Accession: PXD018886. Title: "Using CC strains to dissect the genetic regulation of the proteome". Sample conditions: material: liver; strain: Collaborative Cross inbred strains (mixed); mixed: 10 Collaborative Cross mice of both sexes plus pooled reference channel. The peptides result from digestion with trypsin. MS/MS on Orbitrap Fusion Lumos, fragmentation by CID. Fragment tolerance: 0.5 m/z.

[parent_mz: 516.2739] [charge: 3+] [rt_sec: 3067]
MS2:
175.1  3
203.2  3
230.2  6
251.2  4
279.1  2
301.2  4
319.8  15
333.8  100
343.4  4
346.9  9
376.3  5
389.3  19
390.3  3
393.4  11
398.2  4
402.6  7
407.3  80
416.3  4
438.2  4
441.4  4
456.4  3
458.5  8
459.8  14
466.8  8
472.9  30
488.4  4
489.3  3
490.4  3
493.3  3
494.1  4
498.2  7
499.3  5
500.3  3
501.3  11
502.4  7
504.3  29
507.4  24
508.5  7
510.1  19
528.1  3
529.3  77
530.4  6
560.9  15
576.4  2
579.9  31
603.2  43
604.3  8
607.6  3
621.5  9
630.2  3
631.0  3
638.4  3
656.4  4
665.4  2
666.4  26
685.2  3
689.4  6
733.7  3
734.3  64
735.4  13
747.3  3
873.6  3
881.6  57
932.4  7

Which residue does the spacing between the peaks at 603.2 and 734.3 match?
Subtraction gives 131.1, which matches the residue mass of methionine (M) (131.0).

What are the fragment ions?
y1 +R at 175.1, y3 +TL at 389.3, y4 +D at 504.3, y5 +V at 603.2, y6 +M at 734.3, y7 +F at 881.6, y7^2 at 441.4, y8^2 +H at 510.1, b1 +(tmt)-A at 301.2, b2 +P at 398.2, b3 +M at 529.3, b4 +H at 666.4, b4^2 at 333.8, b5^2 +F at 407.3, b6^2 +M at 472.9, b8^2 +VD at 579.9, b9-H2O^2 at 621.5, y3+i at 390.3, b3+i at 530.4, y5+i at 604.3, y6+i at 735.4

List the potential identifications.
(tmt)-APMHFMVDTLR (near certain, 99%)

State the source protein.
Serine hydrolase-like protein (Serhl, Q9EPB5), residues 256 to 266.

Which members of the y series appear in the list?
y1, y3, y4, y5, y6, y7 and y8.

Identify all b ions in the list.
b1, b2, b3, b4, b5, b6 and b8.

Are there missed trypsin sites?
No missed cleavages.